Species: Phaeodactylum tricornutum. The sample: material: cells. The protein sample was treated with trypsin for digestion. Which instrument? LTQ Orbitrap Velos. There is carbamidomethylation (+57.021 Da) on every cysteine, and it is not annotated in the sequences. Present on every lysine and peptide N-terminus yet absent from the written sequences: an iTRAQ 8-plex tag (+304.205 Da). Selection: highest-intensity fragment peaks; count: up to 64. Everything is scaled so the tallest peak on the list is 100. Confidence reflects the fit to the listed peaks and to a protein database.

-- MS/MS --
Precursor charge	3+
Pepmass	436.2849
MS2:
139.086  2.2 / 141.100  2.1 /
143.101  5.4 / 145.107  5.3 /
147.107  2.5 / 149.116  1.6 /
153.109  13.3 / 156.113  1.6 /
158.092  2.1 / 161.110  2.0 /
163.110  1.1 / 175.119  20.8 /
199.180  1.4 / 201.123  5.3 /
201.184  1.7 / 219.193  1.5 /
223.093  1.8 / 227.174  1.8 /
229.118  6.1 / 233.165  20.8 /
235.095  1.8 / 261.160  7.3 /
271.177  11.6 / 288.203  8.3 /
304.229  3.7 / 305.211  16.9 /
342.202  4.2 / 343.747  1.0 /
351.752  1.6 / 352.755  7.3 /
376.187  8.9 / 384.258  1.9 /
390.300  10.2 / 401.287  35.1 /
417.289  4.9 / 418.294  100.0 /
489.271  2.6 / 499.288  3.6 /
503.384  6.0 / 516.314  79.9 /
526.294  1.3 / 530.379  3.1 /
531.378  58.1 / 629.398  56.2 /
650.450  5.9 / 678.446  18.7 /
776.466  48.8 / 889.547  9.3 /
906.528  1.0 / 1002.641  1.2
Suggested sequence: ILFIDIIR
ID confidence: 0.99
Next best: -
Calculated mass: 1305.8327 Da | Mass error: +0.1 ppm | Explained intensity: 89% | Taxon: Phaeodactylum tricornutum | Measured neutral mass: 1305.833 Da | Stretches of unproven order: none
Interpreted peaks: 158.09 -> y1-NH3, 175.12 -> y1, 199.18 -> internal-II-CO, 201.12 -> internal-ID-CO, 227.17 -> internal-II, 229.12 -> internal-ID, 233.17 -> internal-LF-CO, 261.16 -> internal-LF, 271.18 -> y2-NH3, 288.20 -> y2, 305.21 -> intact tag, 342.20 -> internal-IDI, 376.19 -> internal-FID, 384.26 -> y3-NH3, 390.30 -> a1, 401.29 -> y3, 418.29 -> b1, 489.27 -> internal-LFID, 499.29 -> y4-NH3, 503.38 -> a2, 516.31 -> y4, 531.38 -> b2, 629.40 -> y5, 650.45 -> a3, 678.45 -> b3, 776.47 -> y6, 889.55 -> y7